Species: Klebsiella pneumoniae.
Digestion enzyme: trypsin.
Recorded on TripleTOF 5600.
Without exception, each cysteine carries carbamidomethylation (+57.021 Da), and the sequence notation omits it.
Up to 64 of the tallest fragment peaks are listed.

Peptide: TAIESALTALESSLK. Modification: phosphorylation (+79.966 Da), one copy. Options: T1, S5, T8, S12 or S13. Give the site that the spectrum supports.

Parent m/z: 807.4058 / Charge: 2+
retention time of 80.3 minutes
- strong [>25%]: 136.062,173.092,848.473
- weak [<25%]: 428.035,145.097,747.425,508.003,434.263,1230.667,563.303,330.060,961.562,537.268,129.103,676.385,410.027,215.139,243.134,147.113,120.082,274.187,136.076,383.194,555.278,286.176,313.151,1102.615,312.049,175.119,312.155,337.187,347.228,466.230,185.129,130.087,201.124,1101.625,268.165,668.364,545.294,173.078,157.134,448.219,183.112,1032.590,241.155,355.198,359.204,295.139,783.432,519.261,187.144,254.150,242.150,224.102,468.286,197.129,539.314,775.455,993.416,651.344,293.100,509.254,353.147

S5 is the site: TAIES[Phospho]ALTALESSLK. It is S5, and not T8, that fits y8 at 848.473, y9 at 961.562 and y10 at 1032.590. b2 at 173.092 and b3 at 286.176 can be matched with the modification on S5, but not with it on T1. y4 at 434.263, y7 at 747.425 and y8 at 848.473 can be matched with the modification on S5, but not with it on S12.

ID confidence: 0.99
Identified fragments: b2 at 173.092; y8 at 848.473; a2 at 145.097; y7 at 747.425; y4 at 434.263; y12-H3PO4 at 1230.667; y5 at 563.303; y9 at 961.562; y1-H2O at 129.103; y6 at 676.385; y1 at 147.113; b6-H3PO4 at 555.278; b3 at 286.176; y3 at 347.228; y1-NH3 at 130.087; y11-H3PO4 at 1101.625; b3-H2O at 268.165; b7-H3PO4 at 668.364; y5-H2O at 545.294; y10 at 1032.590